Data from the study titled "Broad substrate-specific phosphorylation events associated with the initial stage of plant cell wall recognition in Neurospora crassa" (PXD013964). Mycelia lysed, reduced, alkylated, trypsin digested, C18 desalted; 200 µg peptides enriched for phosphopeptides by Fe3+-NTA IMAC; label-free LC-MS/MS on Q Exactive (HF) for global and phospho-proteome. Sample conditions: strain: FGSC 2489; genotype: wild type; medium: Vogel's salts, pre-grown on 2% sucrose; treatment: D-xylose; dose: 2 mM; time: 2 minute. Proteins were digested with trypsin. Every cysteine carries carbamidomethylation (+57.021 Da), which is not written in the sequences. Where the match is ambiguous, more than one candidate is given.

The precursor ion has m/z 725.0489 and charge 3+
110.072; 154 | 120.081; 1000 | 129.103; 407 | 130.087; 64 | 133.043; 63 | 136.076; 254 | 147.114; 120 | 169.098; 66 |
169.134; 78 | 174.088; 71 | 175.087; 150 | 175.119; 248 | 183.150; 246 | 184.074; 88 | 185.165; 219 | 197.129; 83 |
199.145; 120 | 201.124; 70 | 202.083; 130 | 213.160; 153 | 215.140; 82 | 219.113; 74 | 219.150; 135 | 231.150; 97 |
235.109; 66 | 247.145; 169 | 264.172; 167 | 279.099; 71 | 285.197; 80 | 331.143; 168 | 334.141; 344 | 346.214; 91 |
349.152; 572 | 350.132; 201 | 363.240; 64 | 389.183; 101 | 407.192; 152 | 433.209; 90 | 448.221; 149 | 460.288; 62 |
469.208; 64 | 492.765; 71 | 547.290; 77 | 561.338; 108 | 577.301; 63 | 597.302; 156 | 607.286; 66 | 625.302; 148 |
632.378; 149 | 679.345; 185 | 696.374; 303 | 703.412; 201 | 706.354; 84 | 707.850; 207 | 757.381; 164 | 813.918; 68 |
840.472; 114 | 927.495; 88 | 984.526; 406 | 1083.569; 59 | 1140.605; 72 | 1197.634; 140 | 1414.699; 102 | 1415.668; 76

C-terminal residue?
It is arginine (R).

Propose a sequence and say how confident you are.
NSFVVIVGCGGVGSHAATTLAR
Posterior probability: 90%

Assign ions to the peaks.
120.081 (imm. F), 349.152 (b3), 984.526 (y10), 175.119 (y1), 185.165 (internal-VI-CO), 707.850 (y15^2), 703.412 (y7), 679.345 (y14^2), 247.145 (internal-FV), 331.143 (b3-H2O), 757.381 (y16^2), 110.072 (imm. H), 213.160 (internal-VI), 448.221 (b4), 632.378 (y6), 1197.634 (y13), 219.150 (internal-FV-CO), 202.083 (b2), 199.145 (internal-VV), 840.472 (y8), 561.338 (y5), 1414.699 (y15), 346.214 (internal-FVV), 927.495 (y9), 184.074 (b2-H2O), 197.129 (internal-TL-H2O), 215.140 (internal-TL), 547.290 (b5), 1140.605 (y12), 174.088 (a2), 492.765 (y10^2), 813.918 (y17^2), 235.109 (internal-SF), 133.043 (imm. C(cam)), 460.288 (y4)

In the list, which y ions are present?
y1, y4, y5, y6, y7, y8, y9, y10, y12, y13, y14, y15, y16 and y17.

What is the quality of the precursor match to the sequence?
The theoretical value, m/z 725.0443, yields a relative error of +6.4 ppm.